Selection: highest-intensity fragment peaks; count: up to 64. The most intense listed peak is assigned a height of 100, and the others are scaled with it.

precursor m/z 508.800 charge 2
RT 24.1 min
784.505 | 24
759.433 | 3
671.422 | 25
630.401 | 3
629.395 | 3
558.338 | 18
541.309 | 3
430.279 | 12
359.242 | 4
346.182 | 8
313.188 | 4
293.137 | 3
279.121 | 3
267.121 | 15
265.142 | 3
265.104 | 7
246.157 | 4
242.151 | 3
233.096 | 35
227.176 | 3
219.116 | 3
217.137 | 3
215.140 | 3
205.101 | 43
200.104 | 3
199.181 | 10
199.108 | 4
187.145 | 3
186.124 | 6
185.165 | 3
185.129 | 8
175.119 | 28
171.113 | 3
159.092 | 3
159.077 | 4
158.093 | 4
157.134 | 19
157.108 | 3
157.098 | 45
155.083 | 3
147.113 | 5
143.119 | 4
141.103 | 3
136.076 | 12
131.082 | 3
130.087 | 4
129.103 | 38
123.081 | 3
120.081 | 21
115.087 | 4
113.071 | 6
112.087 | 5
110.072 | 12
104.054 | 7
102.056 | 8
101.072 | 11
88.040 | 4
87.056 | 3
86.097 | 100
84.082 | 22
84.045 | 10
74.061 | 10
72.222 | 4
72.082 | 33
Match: TMLLQAIAR [99%]
Explained intensity: 56% | Bonds covered: 7 of 8 | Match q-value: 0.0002 | From protein: Transcription termination factor Rho (rho, A0A0K2G8R5) | Residues the ladder does not order: T1-M2
Explained peaks:
  74.061 a1
  84.045 immonium Q-NH3
  86.097 immonium L/I
  101.072 immonium Q
  104.054 immonium M
  112.087 immonium R-NH3
  157.108 y1-H2O
  157.134 AI-CO internal
  158.093 y1-NH3
  175.119 y1
  185.129 AI internal
  199.181 LL-CO internal
  200.104 QA internal
  205.101 a2
  227.176 LL internal
  233.096 b2
  242.151 LQ internal
  246.157 y2
  313.188 LQA internal
  346.182 b3
  359.242 y3
  430.279 y4
  541.309 y5-NH3
  558.338 y5
  671.422 y6
  784.505 y7

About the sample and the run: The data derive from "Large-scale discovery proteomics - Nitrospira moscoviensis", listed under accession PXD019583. Species sampled: Nitrospira moscoviensis. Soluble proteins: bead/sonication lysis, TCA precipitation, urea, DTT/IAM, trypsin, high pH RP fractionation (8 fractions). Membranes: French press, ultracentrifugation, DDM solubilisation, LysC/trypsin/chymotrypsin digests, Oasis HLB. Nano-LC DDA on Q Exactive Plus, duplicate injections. Sample details: strain: M-1; genome: NZ_CP011801.1; material: cells; medium: NOB mineral salts medium with nitrite; setting: membrane bioreactor, steady state; extract: membrane protein fraction (DDM solubilised). The peptides result from digestion with trypsin.